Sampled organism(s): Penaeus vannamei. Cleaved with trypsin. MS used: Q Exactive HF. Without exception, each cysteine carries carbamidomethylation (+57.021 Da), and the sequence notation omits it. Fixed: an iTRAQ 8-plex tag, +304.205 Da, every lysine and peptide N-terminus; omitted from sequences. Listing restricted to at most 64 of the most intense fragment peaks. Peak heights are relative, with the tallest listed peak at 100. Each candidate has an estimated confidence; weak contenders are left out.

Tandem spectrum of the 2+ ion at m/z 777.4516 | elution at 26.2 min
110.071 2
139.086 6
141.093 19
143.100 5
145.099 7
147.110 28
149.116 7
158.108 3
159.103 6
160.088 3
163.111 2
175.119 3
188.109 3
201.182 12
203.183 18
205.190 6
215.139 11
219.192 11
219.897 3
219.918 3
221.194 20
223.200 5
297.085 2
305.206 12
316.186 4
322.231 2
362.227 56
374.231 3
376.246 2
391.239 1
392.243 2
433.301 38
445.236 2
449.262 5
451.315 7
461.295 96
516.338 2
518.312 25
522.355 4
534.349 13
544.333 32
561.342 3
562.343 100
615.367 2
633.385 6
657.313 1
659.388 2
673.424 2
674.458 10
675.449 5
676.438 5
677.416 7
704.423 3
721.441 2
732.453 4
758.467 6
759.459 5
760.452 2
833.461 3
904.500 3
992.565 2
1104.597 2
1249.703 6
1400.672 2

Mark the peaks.
451.315 is y1 +K; 522.355 is y2 +A; 721.441 is y4 +AQ; 992.565 is y7 +AAE; 392.243 is b1 +S; 449.262 is b2 +G; 562.343 is b3 +I; 633.385 is b4 +A; 704.423 is b5 +A; 833.461 is b6 +E; 904.500 is b7 +A; 544.333 is b3-H2O; 615.367 is b4-H2O; 534.349 is a3

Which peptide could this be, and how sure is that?
1. SGIAAEAQAK - very likely

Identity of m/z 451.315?
Ion y1 is the peak at m/z 451.315: the last residue (K), charge 1+.